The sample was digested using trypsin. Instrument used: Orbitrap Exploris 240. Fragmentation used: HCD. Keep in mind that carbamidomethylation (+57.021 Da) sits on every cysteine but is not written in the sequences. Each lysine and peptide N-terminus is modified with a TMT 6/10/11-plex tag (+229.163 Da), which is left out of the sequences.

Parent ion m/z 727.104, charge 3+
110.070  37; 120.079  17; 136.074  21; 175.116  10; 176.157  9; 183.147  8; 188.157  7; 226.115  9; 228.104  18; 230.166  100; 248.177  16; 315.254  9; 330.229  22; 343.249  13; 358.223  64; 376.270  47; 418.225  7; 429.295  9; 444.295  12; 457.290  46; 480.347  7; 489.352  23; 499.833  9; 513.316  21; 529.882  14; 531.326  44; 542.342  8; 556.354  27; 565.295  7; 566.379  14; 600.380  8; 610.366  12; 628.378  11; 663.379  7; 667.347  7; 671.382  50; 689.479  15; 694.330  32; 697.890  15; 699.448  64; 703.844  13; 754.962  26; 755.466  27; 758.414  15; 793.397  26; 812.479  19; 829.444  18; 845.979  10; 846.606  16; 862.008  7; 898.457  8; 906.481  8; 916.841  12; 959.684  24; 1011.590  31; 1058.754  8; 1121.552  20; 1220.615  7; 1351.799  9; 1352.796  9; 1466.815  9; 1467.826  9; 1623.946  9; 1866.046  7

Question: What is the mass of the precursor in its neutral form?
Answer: 2178.290 Da, obtained as 3 × (m/z − 1.00728).

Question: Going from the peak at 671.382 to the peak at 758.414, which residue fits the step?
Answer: Observed difference: 87.032. Matching residue: serine (S). Residue mass: 87.032.

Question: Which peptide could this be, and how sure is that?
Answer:
  QVVDSAYEVIKLK	0.99

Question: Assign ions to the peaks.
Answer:
136.07 → imm Y
230.17 → whole tag
330.23 → a1
358.22 → b1
376.27 → y1
429.30 → a2
457.29 → b2
480.35 → y4^2
489.35 → y2
529.88 → y5^2
556.35 → b3
671.38 → b4
699.45 → internal EVIK
754.96 → y9^2
755.47 → y9^2 13C
758.41 → b5
812.48 → y10^2
829.44 → b6
845.98 → b11^2
846.61 → y3
862.01 → y11^2
959.68 → y4
1058.75 → y5
1121.55 → b8
1220.62 → b9
1623.95 → y10